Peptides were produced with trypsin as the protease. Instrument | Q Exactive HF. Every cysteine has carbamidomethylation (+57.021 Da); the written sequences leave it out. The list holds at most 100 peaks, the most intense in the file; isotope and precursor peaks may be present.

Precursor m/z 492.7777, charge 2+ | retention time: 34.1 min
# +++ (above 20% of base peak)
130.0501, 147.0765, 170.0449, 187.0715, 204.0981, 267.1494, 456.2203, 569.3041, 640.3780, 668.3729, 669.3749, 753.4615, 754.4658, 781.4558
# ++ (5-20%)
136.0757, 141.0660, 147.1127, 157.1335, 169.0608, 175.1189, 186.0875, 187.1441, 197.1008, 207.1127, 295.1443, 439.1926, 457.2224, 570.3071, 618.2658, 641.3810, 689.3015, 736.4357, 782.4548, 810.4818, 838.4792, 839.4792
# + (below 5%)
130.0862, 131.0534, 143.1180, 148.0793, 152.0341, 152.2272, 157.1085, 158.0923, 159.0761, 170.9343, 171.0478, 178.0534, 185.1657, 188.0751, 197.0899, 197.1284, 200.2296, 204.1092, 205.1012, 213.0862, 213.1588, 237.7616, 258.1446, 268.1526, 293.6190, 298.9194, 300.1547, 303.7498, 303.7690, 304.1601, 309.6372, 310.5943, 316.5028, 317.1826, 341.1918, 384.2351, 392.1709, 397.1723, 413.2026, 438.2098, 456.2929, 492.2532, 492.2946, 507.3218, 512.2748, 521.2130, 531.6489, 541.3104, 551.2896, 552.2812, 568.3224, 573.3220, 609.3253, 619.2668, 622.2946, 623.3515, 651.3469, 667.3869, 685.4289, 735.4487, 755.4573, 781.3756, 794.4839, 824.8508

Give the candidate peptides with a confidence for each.
1. RPSDIVIGQ | almost certain, 99%

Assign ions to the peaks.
[(147.0765, "y1"), (204.0981, "y2"), (317.1826, "y3"), (341.1918, "b3"), (456.2203, "b4"), (569.3041, "b5"), (668.3729, "b6"), (781.4558, "b7"), (838.4792, "b8"), (130.0501, "y1-NH3"), (186.0875, "y2-H2O"), (187.0715, "y2-NH3"), (300.1547, "y3-NH3"), (438.2098, "b4-H2O"), (439.1926, "b4-NH3"), (551.2896, "b5-H2O"), (552.2812, "b5-NH3"), (651.3469, "b6-NH3"), (541.3104, "a5"), (640.3780, "a6"), (753.4615, "a7"), (810.4818, "a8"), (185.1657, "internal-IV-CO"), (213.1588, "internal-IV"), (413.2026, "internal-PSDI"), (512.2748, "internal-PSDIV"), (131.0534, "y1-NH3 isotope"), (148.0793, "y1 isotope"), (188.0751, "y2-NH3 isotope"), (205.1012, "y2 isotope"), (457.2224, "b4 isotope"), (570.3071, "b5 isotope"), (641.3810, "a6 isotope"), (669.3749, "b6 isotope"), (754.4658, "a7 isotope"), (782.4548, "b7 isotope"), (839.4792, "b8 isotope")]

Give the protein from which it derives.
Histidine-rich glycoprotein (hrg, A0A915VF08), residues 99 to 107.

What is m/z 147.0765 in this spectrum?
It is y1 at m/z 147.0765: the last residue (Q), charge 1+.